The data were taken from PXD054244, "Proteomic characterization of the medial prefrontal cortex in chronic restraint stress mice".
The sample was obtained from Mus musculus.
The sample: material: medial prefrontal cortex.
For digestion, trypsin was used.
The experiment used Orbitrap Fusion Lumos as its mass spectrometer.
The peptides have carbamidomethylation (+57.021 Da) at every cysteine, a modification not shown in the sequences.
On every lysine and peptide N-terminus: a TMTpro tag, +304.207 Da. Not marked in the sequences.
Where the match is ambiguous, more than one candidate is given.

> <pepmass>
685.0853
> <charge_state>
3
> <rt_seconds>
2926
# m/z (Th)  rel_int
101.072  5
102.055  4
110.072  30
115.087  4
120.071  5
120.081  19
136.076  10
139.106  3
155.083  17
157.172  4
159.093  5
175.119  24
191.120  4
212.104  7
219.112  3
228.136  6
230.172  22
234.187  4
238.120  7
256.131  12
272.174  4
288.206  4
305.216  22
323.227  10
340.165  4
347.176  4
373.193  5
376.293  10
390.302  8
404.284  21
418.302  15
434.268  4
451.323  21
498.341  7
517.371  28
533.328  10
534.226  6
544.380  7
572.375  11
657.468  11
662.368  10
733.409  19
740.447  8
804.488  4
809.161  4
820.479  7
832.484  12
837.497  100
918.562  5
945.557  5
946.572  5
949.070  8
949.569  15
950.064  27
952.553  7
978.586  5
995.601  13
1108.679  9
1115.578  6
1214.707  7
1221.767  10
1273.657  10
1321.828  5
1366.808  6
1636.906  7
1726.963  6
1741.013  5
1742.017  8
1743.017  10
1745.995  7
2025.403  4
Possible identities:
  IDEAVLITWTKR (confidence 99%)
Modifications: only the fixed ones
Chemical formula: C82[13C]14H159N19[15N]4O25
Theoretical neutral mass: 2052.2229 Da
Error: +5.5 ppm
Explained intensity: 22%
Backbone bonds with an ion: 8 of 11
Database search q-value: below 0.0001
Protein match: Hexokinase-1 (Hk1, P17710)
Residues: 219-230
Organism: Mus musculus
Measured neutral mass: 2052.234 Da
Residues whose order the peaks leave open: T8-K11
Peak annotations:
| m/z | ion |
|---|---|
| 102.055 | imm E |
| 159.093 | imm W |
| 175.119 | y1 |
| 305.216 | cleaved tag |
| 390.302 | a1 |
| 418.302 | b1 |
| 533.328 | b2 |
| 662.368 | b3 |
| 733.409 | b4 |
| 832.484 | b5 |
| 945.557 | b6 |
| 978.586 | y5-NH3 |
| 995.601 | y5 |
| 1108.679 | y6 |
| 1221.767 | y7 |